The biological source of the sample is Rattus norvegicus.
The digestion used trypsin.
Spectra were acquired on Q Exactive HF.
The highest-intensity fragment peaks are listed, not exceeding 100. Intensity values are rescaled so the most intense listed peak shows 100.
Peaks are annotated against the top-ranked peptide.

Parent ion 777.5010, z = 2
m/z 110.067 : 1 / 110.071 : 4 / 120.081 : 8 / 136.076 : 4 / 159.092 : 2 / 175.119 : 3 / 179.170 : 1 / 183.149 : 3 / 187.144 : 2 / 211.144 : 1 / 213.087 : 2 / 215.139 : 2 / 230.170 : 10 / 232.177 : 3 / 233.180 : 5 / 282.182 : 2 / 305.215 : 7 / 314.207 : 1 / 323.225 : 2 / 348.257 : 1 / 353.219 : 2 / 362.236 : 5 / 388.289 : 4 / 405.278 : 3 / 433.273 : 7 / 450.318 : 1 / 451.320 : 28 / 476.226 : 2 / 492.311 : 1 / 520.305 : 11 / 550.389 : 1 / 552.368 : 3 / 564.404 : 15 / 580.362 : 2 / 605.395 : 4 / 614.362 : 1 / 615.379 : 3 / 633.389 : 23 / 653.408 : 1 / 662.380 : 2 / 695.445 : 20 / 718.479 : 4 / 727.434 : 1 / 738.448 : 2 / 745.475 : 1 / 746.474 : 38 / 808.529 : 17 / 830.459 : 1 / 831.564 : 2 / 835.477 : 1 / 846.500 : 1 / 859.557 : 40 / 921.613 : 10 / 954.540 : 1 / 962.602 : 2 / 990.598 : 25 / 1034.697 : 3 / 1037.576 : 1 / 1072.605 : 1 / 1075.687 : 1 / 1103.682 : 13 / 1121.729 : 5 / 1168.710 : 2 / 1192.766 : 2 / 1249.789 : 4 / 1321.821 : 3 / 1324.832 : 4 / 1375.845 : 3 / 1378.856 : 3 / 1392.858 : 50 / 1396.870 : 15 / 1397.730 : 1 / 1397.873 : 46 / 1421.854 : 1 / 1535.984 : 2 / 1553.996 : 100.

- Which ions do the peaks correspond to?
  y1 +K(+304.21) (451.320), y2 +L (564.404), y3 +M (695.445), y4 +L (808.529), y5 +L (921.613), y6 +L (1034.697), y7 +S (1121.729), y8 +A (1192.766), b1 +(+304.21)-G (362.236), b2 +A (433.273), b3 +S (520.305), b4 +L (633.389), b5 +L (746.474), b6 +L (859.557), b7 +M (990.598), b8 +L (1103.682), y7-H2O 2+ (552.368), b4-H2O (615.379), a2 (405.278), a3 (492.311), a4 (605.395), a5 (718.479), a6 (831.564), a7 (962.602), a8 (1075.687), precursor (1553.996), internal SLL (314.207), intact tag (305.215)

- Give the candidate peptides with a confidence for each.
  (+304.21)-GASLLLMLK(+304.21)
Probability: 0.99

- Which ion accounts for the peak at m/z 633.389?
  The peak at m/z 633.389 is assigned to b4, which represents the first 4 residues (GASL), charge 1+.

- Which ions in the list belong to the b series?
  b1, b2, b3, b4, b5, b6, b7 and b8.